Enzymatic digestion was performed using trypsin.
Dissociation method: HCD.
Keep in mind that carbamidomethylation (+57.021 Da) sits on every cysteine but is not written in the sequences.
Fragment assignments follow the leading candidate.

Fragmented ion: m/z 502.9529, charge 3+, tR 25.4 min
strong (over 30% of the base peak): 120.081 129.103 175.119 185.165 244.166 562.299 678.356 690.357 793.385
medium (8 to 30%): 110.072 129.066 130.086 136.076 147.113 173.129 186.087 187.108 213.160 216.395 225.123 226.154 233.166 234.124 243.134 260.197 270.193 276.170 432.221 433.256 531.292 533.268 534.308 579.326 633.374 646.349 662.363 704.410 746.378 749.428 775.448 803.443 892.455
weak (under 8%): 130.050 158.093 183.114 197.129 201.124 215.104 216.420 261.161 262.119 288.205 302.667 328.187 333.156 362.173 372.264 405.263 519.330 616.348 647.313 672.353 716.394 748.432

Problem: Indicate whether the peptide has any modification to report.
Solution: No modification to report.

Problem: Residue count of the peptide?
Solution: 12 amino acid residues.

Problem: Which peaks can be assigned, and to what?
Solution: 147.113 y1; 244.166 y2; 372.264 y3; 519.330 y4; 633.374 y5; 704.410 y6; 270.193 b2; 433.256 b3; 562.299 b4; 690.357 b5; 803.443 b6; 129.103 y1-18; 130.086 y1-17; 226.154 y2-18; 616.348 y5-17; 672.353 b5-18; 405.263 a3; 534.308 a4; 662.363 a5; 775.448 a6; 333.156 int. ANF; 120.081 Imm-F; 136.076 Imm-Y

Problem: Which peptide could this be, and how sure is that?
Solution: RLYEQIANFKPK [firm, 99%]

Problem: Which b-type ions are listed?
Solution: b2, b3, b4, b5 and b6.

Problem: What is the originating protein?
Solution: Dynactin subunit (EmuJ_000871600, A0A068YCT6), residues 182 to 193.